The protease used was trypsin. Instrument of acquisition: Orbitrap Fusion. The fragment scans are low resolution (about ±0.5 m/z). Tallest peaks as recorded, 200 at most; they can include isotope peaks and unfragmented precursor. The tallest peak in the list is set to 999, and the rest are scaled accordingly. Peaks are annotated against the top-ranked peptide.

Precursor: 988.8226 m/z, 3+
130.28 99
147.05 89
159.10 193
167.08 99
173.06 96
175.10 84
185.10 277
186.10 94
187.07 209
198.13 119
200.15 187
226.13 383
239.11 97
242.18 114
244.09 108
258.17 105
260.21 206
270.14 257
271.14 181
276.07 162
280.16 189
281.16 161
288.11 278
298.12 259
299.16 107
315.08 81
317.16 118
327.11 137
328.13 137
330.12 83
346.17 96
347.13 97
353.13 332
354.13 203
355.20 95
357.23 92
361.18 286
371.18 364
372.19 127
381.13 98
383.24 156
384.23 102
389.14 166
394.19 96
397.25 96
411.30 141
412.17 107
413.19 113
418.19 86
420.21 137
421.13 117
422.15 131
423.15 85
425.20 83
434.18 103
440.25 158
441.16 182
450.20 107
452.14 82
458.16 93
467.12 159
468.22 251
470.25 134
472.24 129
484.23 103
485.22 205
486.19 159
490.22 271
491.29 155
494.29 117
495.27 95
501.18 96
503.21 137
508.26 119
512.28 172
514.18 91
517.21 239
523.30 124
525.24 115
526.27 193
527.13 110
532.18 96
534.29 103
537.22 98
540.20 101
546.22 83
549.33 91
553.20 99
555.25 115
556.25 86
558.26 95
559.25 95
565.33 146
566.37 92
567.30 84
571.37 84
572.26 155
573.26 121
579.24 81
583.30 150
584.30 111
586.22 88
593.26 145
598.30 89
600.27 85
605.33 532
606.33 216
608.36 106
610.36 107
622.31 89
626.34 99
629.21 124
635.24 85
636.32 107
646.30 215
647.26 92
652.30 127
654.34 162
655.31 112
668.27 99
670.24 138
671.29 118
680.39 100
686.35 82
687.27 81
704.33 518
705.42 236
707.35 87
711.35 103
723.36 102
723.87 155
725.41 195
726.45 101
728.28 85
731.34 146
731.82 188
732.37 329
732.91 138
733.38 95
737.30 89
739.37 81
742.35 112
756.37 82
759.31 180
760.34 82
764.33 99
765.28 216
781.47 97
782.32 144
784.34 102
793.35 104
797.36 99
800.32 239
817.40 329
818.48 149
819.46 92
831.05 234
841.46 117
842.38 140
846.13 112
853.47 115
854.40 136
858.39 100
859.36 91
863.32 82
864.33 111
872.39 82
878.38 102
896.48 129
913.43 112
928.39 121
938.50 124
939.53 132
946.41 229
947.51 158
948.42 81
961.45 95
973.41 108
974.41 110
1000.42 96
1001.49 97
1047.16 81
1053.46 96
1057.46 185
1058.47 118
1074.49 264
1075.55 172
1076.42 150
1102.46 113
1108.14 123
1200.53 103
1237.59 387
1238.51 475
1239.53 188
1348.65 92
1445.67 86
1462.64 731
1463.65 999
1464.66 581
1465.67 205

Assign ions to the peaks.
ion	m/z
y1 +K	147.05
y2 +L	260.21
y3 +T	361.18
y4 +E	490.22
y5 +D	605.33
y6 +V	704.33
y7 +I	817.40
y8 +E	946.41
y9 +Q	1074.49
y10 +Y	1237.59
y12 +PQ	1462.64
y12^2	732.37
b2 +DA	187.07
b3 +T	288.11
b4 +T	389.14
b5 +N	503.21
b6 +P	600.27
b9 +SLI	913.43
b17^2	864.33
b23^2	1238.51
y4-H2O	472.24
y6-H2O	686.35
b4-H2O	371.18
b8-H2O	782.32
b8 or b16^2	800.32
y9-NH3 or a11	1057.46
b4-H2O iso1	372.19
y5 iso1	606.33
y6 iso1	705.42
y7 iso1	818.48
y8 iso1	947.51
y9 iso1	1075.55

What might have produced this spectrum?
1) DATTNPSLITAAAQM(+15.99)PQYQEIVDETLK [secure]

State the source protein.
Transaldolase (tal, Q119R0), residues 32 to 58.